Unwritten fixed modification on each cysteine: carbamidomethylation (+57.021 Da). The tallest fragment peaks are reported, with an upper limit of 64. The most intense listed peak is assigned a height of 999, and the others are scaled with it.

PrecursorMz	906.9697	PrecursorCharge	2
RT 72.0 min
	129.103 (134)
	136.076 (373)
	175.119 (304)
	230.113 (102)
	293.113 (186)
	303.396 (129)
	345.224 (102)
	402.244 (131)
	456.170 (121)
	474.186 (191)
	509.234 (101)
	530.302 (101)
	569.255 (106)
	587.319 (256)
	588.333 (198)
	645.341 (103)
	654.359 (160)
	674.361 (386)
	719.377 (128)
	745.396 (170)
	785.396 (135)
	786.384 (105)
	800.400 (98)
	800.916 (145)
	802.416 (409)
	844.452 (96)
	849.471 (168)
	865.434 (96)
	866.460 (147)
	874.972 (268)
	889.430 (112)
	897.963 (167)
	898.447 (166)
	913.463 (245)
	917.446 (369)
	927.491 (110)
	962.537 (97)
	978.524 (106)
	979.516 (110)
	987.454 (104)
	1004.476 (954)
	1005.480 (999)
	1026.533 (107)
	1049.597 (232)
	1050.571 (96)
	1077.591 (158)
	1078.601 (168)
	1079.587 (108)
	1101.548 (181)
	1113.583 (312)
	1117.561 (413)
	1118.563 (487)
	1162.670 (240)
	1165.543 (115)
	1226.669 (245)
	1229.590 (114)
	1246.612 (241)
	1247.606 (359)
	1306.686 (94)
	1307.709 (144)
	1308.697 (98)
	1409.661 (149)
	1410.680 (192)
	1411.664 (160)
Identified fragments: [(175.119, "y1 +R"), (345.224, "y3 +AV"), (719.377, "y7"), (913.463, "y9 +GH"), (1026.533, "y10 +L"), (1113.583, "y11 +S"), (1226.669, "y12 +L"), (474.186, "b5"), (645.341, "y6-NH3"), (849.471, "y9-CH4SO"), (1162.670, "y12-CH4SO"), (456.170, "b5-H2O"), (569.255, "b6-H2O"), (874.972, "p-CH4SO++"), (897.963, "p-H2O++"), (898.447, "p-NH3++")]
Peptide: EGDTAILSLGHGAM(ox)VAVR
Est. probability: 90%
Modifications: oxidation on M14
Monoisotopic mass: 1811.9200 Da
Precursor error: +2.7 ppm
Matched intensity: 23%
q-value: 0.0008
Protein match: tRNA (adenine(58)-N(1))-methyltransferase catalytic subunit TRMT61A (TRMT61A, Q96FX7)
Species: Homo sapiens
Measured neutral mass: 1811.925 Da
Order taken from the database: E1-A5, G10-H11, G12-V15, A16-V17

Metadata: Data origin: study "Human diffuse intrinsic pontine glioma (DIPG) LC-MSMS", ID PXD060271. Sample species: Homo sapiens. Protease used: trypsin. Note that the data were acquired on Q Exactive HF with HCD fragmentation.